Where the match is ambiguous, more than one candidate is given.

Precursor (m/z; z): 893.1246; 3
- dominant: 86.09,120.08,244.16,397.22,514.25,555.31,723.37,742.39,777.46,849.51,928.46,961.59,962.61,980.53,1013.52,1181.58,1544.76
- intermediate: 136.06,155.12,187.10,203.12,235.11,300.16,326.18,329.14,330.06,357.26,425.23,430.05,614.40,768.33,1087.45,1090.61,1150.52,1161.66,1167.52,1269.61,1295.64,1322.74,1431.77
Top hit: QVDVLGEWAGDADC(+57.02)TVIAYASVLPK (0.60)
Precursor neutral mass: 2676.352 Da
Fragment annotation:
ion	m/z
y2	244.16
y3	357.26
y6	614.40
y7	777.46
y9	961.59
b5	555.31
b7-H2O	723.37

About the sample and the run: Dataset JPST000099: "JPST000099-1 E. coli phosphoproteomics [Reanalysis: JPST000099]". Origin (species): Escherichia coli. Recorded for this sample: extract: phosphopeptide enrichment. Proteins were proteolysed with trypsin. Data acquired on TripleTOF 5600.